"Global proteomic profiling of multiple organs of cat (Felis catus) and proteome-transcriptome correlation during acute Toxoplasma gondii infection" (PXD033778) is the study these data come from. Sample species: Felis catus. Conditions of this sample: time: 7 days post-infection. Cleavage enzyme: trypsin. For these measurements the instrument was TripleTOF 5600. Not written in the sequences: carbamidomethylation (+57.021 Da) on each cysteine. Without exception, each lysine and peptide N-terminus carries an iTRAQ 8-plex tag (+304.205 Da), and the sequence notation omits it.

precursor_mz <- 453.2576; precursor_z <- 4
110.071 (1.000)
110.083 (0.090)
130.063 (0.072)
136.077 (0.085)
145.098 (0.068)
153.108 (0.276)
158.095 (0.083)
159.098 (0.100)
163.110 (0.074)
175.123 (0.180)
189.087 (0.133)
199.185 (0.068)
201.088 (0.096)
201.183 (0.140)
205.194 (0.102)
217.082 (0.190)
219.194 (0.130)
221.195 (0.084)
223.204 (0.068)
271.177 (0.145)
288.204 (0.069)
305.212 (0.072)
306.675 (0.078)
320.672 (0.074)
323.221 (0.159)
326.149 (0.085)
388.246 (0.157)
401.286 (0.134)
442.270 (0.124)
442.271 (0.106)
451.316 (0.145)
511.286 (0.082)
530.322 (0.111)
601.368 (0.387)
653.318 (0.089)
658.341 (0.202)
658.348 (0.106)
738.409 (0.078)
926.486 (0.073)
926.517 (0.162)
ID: HSELISTHAELLR - 0.99
Modified residues: only the fixed ones
Formula: C72[13C]7H132N23[15N]O24
Cleavages seen: 7 of 12
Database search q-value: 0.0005
Neutral mass: 1809.001 Da
Labelled peaks: 110.071 = imm. H, 158.095 = y1-NH3, 189.087 = int ST, 201.088 = int AE, 217.082 = int SE, 271.177 = y2-NH3, 288.204 = y2, 305.212 = cleaved tag, 320.672 = b3-H2O^2, 326.149 = int STH, 401.286 = y3, 442.271 = b1, 511.286 = b2-H2O, 530.322 = y4, 601.368 = y5, 658.348 = b3, 926.517 = y8